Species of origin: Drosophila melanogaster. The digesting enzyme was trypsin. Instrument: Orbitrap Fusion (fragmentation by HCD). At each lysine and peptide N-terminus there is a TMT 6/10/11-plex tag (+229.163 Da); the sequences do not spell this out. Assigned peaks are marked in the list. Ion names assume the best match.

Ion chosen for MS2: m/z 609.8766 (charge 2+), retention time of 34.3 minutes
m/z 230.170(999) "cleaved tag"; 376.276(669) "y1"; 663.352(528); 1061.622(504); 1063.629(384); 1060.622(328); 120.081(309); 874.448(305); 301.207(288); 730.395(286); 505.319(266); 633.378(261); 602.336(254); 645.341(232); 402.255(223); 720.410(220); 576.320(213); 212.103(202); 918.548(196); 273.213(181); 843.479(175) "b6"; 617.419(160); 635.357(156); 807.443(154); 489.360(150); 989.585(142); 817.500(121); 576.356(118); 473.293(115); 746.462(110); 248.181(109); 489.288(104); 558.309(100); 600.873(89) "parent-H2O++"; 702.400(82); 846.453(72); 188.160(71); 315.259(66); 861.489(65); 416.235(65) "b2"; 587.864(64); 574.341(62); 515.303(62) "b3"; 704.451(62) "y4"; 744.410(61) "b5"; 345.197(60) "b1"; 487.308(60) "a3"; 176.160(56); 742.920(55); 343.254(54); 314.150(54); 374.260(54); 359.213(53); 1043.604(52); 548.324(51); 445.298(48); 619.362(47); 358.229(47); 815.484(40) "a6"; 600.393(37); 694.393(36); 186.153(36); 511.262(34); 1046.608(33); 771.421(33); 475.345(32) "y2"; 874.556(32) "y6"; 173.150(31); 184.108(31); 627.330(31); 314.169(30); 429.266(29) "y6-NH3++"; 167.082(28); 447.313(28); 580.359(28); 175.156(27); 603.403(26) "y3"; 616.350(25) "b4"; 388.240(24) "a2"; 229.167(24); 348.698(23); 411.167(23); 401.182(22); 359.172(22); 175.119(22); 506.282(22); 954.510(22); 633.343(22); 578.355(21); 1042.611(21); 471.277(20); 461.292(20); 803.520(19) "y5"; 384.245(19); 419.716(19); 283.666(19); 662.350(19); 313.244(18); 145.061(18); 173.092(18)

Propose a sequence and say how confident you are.
DAVTQVK
Assignment confidence: 99%
Close rivals: nothing close

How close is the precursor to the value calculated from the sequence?
The calculated value is m/z 609.8765, and the resulting error is +0.1 ppm.

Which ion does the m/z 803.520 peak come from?
m/z 803.520, ion y5, the last 5 residues (VTQVK), charge 1+.